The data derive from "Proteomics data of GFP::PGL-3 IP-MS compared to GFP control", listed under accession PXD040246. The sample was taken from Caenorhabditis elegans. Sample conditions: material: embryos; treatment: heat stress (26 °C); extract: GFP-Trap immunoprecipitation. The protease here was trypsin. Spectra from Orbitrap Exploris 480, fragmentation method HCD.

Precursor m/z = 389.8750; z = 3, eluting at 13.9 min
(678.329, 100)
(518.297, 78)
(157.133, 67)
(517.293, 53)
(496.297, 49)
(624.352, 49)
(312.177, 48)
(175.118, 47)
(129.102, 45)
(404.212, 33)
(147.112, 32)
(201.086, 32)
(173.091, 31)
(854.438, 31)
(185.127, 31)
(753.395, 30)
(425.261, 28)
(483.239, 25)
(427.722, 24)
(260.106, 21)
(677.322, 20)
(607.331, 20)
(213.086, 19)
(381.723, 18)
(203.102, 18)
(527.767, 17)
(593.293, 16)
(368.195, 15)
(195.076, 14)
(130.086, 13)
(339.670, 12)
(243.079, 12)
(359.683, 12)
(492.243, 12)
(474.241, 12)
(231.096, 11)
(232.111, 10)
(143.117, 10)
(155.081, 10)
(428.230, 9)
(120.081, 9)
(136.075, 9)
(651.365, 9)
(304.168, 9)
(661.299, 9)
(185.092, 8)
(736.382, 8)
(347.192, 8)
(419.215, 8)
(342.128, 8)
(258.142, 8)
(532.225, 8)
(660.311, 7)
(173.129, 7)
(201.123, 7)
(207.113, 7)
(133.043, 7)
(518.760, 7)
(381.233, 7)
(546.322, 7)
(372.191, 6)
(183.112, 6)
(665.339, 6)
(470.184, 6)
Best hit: LAETEQAIHR
Confidence: confident
Next best: n/a
Theoretical neutral mass: 1166.6044 Da | Source protein: RNA-binding protein 5 (rbm-5, Q9BIC2) | Measured neutral mass: 1166.603 Da | Stretches of unproven order: none
Assigned peaks: 175.118 y1; 312.177 y2; 425.261 y3; 496.297 y4; 624.352 y5; 753.395 y6; 854.438 y7; 427.722 y7 2+; 492.243 y8 2+; 527.767 y9 2+; 185.127 b2; 607.331 y5-NH3; 304.168 y5-NH3 2+; 736.382 y6-NH3; 368.195 y6-H2O 2+; 419.215 y7-NH3 2+; 483.239 y8-H2O 2+; 518.760 y9-H2O 2+; 157.133 a2